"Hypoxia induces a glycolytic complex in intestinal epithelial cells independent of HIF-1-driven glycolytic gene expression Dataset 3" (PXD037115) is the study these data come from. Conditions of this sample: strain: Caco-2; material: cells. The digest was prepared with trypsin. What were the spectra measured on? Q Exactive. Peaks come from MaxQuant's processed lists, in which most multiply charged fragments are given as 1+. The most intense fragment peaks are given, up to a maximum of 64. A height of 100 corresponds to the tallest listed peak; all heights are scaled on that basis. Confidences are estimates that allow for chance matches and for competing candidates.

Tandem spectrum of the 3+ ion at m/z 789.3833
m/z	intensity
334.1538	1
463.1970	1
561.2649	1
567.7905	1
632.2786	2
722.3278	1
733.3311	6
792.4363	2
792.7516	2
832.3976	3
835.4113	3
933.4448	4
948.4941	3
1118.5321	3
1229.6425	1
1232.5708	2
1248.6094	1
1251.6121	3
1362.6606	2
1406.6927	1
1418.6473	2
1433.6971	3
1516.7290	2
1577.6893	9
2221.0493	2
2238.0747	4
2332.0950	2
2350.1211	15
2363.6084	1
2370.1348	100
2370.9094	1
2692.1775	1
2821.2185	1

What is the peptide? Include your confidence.
1. GAPMHDLLLWNNATVTTC[Carbamidomethyl]HSK - confident

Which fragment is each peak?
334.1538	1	unknown
463.1970	1	unknown
561.2649	1	unknown
567.7905	1	b10 2+
632.2786	2	y5
722.3278	1	b7
733.3311	6	y6
792.4363	2	unknown
792.7516	2	unknown
832.3976	3	y7
835.4113	3	b8
933.4448	4	y8
948.4941	3	b9
1118.5321	3	y10
1229.6425	1	unknown
1232.5708	2	y11
1248.6094	1	b11
1251.6121	3	unknown
1362.6606	2	b12
1406.6927	1	unknown
1418.6473	2	y12
1433.6971	3	b13
1516.7290	2	b14-H2O
1577.6893	9	unknown
2221.0493	2	y19-NH3
2238.0747	4	y19
2332.0950	2	unknown
2350.1211	15	unknown
2363.6084	1	unknown
2370.1348	100	unknown
2370.9094	1	unknown
2692.1775	1	unknown
2821.2185	1	unknown

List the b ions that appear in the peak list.
b7, b8, b9, b10, b11, b12 and b13.

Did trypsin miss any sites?
None.

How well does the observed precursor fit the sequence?
Expected m/z 789.3842; deviation -1.1 ppm.